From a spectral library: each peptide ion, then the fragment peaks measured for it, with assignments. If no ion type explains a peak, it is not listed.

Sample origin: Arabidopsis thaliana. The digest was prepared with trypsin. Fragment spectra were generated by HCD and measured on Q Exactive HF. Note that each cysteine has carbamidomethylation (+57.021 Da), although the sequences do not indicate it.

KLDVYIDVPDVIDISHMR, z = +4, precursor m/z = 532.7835
(110.072 11) [Imm-H];
(136.076 42) [Imm-Y];
(175.119 8) [y1];
(185.092 20) [PD-28 internal];
(187.108 31) [DV-28 internal];
(201.123 10) [IS internal];
(213.087 100) [PD internal];
(215.103 9) [DV internal];
(229.118 28) [LD internal];
(306.158 10) [y2];
(312.155 71) [DVP internal];
(328.187 7) [LDV internal];
(394.868 24) [y10^3];
(425.238 9) [IDVP internal];
(436.229 9) [y7^2];
(443.221 11) [y3];
(456.281 35) [b4];
(485.768 7) [y8^2];
(491.247 6) [LDVY internal];
(530.250 45) [y4];
(540.262 23) [PDVID internal];
(543.271 9) [y9^2];
(591.348 12) [a5];
(591.799 74) [y10^2];
(619.344 61) [b5];
(643.335 29) [y5];
(732.429 11) [b6];
(758.361 82) [y6];
(847.458 97) [b7];
(871.445 49) [y7];
(970.508 21) [y8];
(1085.535 10) [y9];
(1086.540 13) [y9+i]
Assignment confidence: 99%

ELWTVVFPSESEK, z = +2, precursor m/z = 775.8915
(120.081 3) [Imm-F];
(147.113 3) [y1];
(159.092 99) [Imm-W];
(173.128 3) [TV-28 internal];
(201.123 8) [TV internal];
(215.139 30) [a2];
(225.123 7) [b2-18];
(243.134 21) [b2];
(260.139 7) [WT-28 internal];
(270.124 16) [WT-18 internal];
(288.134 14) [WT internal];
(363.188 11) [y3];
(369.192 12) [WTV-18 internal];
(387.202 5) [WTV internal];
(401.216 3) [a3];
(411.202 13) [b3-18];
(429.212 14) [b3];
(492.231 4) [y4];
(512.252 35) [b4-18];
(579.261 5) [y5];
(601.335 3) [a5];
(611.319 27) [b5-18];
(629.333 6) [b5];
(645.820 3) [y11-18^2];
(658.304 7) [y6-18];
(676.315 92) [y6];
(710.391 5) [b6-18];
(728.404 3) [b6];
(805.371 6) [y7-18];
(823.383 84) [y7];
(922.451 100) [y8];
(1021.520 39) [y9];
(1122.568 42) [y10];
(1308.647 9) [y11]
Assignment confidence: 99%

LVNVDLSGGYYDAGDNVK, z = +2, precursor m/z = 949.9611
(129.102 5) [y1-18];
(130.086 2) [y1-17];
(136.076 2) [Imm-Y];
(147.113 10) [y1];
(185.165 41) [a2];
(186.124 38) [VN-28 internal];
(201.123 4) [LS internal];
(213.160 40) [b2];
(214.119 47) [VN internal];
(229.119 2) [DL internal];
(246.182 5) [y2];
(313.186 5) [VNV internal];
(327.202 100) [b3];
(329.145 43) [NVD internal];
(343.198 2) [y3-17];
(360.224 12) [y3];
(398.276 23) [a4];
(426.270 17) [b4];
(428.215 8) [VNVD internal];
(442.228 14) [NVDL internal];
(475.251 6) [y4];
(523.285 3) [b5-18];
(524.273 8) [b5-17];
(532.272 19) [y5];
(541.298 26) [b5];
(603.309 34) [y6];
(637.354 7) [b6-17];
(654.385 10) [b6];
(718.338 19) [y7];
(724.392 2) [b7-17];
(741.412 5) [b7];
(881.398 23) [y8];
(1044.461 11) [y9];
(1101.488 19) [y10];
(1158.507 57) [y11];
(1227.523 3) [y12-18];
(1245.539 74) [y12];
(1358.620 26) [y13];
(1473.651 44) [y14];
(1572.727 8) [y15];
(1686.761 6) [y16]
Assignment confidence: 99%

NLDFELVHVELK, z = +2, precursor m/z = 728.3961
(110.072 5) [Imm-H];
(120.081 17) [Imm-F];
(129.102 13) [y1-18];
(130.087 6) [y1-17];
(147.113 18) [y1];
(200.139 100) [a2];
(211.109 9) [b2-17];
(228.134 61) [b2];
(260.197 20) [y2];
(326.134 6) [b3-17];
(343.161 29) [b3];
(366.177 5) [HVE internal];
(371.229 6) [y3-18];
(389.238 13) [y3];
(392.145 6) [DFE internal];
(479.264 6) [ELVH internal];
(488.308 12) [y4];
(490.229 5) [b4];
(505.229 5) [LDFE internal];
(557.319 8) [y9^2];
(614.836 7) [y10^2];
(619.276 6) [b5];
(625.366 37) [y5];
(671.376 4) [y11^2];
(715.333 4) [b6-17];
(719.881 5) [p-17^2];
(724.437 21) [y6];
(732.353 4) [b6];
(837.518 20) [y7];
(966.564 22) [y8];
(1067.561 5) [b9];
(1113.632 26) [y9];
(1196.603 8) [b10];
(1210.648 5) [y10-18];
(1228.658 51) [y10]
Assignment confidence: 99%